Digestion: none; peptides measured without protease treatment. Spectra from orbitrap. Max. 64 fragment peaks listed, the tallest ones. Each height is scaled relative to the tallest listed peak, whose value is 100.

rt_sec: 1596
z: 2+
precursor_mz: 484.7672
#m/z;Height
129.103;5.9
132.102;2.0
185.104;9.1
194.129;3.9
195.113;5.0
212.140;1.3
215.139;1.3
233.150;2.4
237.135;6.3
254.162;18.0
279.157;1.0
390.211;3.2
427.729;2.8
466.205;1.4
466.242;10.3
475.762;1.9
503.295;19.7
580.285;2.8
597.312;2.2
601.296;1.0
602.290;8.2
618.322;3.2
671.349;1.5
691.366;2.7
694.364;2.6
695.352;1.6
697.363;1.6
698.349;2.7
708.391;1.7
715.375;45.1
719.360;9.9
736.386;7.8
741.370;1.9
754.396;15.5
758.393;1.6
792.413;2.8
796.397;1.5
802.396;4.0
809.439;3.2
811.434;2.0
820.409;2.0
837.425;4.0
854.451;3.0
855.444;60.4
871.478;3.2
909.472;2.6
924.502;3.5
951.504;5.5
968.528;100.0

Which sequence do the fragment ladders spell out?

The 2+ precursor at m/z 484.7672 corresponds to a neutral mass of 967.520 Da.

The y series is read from the C-terminus and starts from water plus a proton (19.018):
y1 132.102: +113.084 = L/I
y2 233.150: +101.048 = T
y(n) 503.295: +270.145 = possibly N + R
y(n) 618.322: +115.027 = D
y(n) 715.375: +97.053 = P
y(n) 871.478: +156.103 = R
How far from the last y ion to MH+? 97.05 = P

Series: b; read from: N-terminus; start: a proton (1.007):
b2 254.162: +253.155 = possibly P + R
b4 466.242: +212.080 = possibly D + P
b(n) 580.285: +114.043 = a mass that would fit N, or G + G
b(n) 736.386: +156.101 = R
Spacing between the final b ion and MH+ minus water: 214.13 = possibly L/I + T

So far the sequence reads PRPD[114.043]RTL, with masses in place of the unread parts. Any L could be I.

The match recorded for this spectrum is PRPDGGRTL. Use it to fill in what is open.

114.043 Da is GG, whose residues add up to 114.043.
The peptide's calculated mass is 967.520 Da.

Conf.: 99%
Interpreted peaks: 132.102 -> y1 | 233.150 -> y2 | 503.295 -> y5 | 618.322 -> y6 | 715.375 -> y7 | 871.478 -> y8 | 254.162 -> b2 | 466.242 -> b4 | 580.285 -> b6 | 736.386 -> b7 | 215.139 -> y2-H2O | 601.296 -> y6-NH3 | 697.363 -> y7-H2O | 698.349 -> y7-NH3 | 854.451 -> y8-NH3 | 427.729 -> y8-NH3 2+ | 237.135 -> b2-NH3 | 719.360 -> b7-NH3 | 820.409 -> b8-NH3 | 708.391 -> a7 | 475.762 -> p-H2O 2+ | 968.528 -> p